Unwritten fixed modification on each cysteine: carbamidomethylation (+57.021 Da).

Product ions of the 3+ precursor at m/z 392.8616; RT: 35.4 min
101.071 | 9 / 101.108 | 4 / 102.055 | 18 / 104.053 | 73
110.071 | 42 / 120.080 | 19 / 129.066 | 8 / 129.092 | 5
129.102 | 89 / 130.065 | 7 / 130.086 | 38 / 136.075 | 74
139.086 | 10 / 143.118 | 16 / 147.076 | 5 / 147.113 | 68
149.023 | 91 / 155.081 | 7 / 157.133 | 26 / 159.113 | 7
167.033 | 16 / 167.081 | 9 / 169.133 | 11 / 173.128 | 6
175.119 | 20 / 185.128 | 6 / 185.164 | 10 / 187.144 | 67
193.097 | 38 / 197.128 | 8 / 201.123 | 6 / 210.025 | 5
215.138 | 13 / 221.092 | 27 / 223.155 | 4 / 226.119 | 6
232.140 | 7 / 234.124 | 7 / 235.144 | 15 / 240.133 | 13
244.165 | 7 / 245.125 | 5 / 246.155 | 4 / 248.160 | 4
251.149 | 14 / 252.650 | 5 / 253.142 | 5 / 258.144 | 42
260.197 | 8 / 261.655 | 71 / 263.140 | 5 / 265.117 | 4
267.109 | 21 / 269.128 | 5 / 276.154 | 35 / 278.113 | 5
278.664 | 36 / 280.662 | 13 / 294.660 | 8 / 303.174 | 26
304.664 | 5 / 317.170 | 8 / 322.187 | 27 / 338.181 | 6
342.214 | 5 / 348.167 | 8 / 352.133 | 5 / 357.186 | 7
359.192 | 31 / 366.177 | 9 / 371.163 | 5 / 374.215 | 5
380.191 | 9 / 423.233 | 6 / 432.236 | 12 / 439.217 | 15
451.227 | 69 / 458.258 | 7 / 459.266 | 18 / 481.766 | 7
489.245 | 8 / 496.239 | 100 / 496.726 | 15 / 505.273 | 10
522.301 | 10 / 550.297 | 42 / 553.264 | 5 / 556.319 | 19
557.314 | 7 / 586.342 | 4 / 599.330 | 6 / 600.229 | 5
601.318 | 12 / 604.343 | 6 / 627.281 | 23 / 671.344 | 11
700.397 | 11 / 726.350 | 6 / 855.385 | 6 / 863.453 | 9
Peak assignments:
147.113 → y1
276.154 → y2
439.217 → y3
496.239 → y4
627.281 → y5
726.350 → y6
855.385 → y7
496.726 → y8++
553.264 → y9++
185.128 → b2
322.187 → b3
451.227 → b4
226.119 → b4++
550.297 → b5
129.102 → y1-H2O
130.086 → y1-NH3
258.144 → y2-H2O
157.133 → a2
423.233 → a4
522.301 → a5
348.167 → int(HEV-H2O)
352.133 → int(MGY)
366.177 → int(HEV)
380.191 → int(LHE)
101.108 → Imm-K
102.055 → Imm-E
104.053 → Imm-M
110.071 → Imm-H
136.075 → Imm-Y
Potential peptides:
1) ALHEVMGYEK, 0.99
Calculated monoisotopic mass: 1175.5645 Da
Bond coverage: 9 of 9
Neutral mass: 1175.563 Da
Stretches of unproven order: none

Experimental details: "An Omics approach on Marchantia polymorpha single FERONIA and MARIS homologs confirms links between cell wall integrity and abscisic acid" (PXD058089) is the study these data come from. Sample organism: Marchantia polymorpha. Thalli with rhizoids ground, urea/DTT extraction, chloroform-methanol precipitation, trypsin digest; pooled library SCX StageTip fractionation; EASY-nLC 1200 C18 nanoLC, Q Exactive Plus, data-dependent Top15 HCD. Experimental condition: run type: fraction series; material: thallus with rhizoids; pooled conditions: Tak-1, Tak-2, Mpfer-1, Mpmri-1; extract: strong cation exchange fractionation; fraction: SCX fraction 8. Proteins were digested with trypsin. Instrument: Q Exactive Plus; fragmentation: HCD.